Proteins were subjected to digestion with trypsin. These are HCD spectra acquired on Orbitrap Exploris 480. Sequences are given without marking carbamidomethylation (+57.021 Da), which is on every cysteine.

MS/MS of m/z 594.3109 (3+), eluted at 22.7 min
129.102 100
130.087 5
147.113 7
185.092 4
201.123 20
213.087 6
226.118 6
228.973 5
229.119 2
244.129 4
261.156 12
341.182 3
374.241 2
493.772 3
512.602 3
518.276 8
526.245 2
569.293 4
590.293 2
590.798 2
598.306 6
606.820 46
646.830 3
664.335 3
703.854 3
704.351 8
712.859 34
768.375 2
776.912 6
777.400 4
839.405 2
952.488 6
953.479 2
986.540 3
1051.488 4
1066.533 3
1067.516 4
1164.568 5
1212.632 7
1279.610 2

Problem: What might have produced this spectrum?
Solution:
- DIKPDPEAGRQEAINK (prob. 0.99)

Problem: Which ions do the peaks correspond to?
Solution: y1 147.113; y2 261.156; y3 374.241; y9 986.540; y9++ 493.772; y11 1212.632; y11++ 606.820; y12++ 664.335; y13++ 712.859; y14++ 776.912; y14+++ 518.276; b2 229.119; b5 569.293; b13++ 704.351; y1-H2O 129.102; y1-NH3 130.087; y2-NH3 244.129; y11-NH3++ 598.306; y13-H2O++ 703.854; a2 201.123; int PD-CO 185.092; int PD 213.087; int KPD 341.182